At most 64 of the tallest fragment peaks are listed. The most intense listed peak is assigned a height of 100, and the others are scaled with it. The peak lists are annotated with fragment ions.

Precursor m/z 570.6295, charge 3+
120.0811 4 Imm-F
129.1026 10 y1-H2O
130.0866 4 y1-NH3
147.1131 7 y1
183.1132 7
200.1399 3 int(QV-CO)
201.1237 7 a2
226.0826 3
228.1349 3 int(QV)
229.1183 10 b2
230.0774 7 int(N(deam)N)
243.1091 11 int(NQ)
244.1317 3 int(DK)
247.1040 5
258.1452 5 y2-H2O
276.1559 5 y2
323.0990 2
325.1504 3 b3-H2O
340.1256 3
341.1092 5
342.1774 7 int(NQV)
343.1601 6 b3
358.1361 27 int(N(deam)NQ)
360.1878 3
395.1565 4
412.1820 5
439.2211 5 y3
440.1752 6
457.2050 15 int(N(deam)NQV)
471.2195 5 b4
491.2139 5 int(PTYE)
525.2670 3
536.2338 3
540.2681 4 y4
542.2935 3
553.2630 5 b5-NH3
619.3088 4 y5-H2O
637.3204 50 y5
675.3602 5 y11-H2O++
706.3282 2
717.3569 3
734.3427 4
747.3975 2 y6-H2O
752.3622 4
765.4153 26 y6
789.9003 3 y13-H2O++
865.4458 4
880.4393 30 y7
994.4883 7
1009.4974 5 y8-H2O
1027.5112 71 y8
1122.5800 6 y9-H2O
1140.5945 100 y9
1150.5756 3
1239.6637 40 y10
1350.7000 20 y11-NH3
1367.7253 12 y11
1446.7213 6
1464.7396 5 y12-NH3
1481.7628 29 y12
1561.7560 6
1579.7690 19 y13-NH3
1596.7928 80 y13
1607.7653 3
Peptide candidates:
* LN(deam)NQVLFDKPTYEK (prob. 0.90)
* LNN(deam)QVLFDKPTYEK (prob. 0.05)
Modifications: deamidation on N2 | Chemical formula: C78H120N18O25 | Monoisotopic mass: 1708.8672 Da | Mass error: -0.3 ppm | Backbone bonds with an ion: 13 of 13 | Measured neutral mass: 1708.867 Da | Order not shown by the fragments: none

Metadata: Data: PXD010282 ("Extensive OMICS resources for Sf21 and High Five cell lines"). The study covers Spodoptera frugiperda and Trichoplusia ni. Recorded for this sample: strain: High Five; material: cells; extract: tryptic peptides, high pH reversed-phase prefractionated; method: MaxQuant Andromeda peak list, HCD FTMS. The protein sample was treated with trypsin for digestion. The software merged each recognised isotope cluster into one peak at charge 1.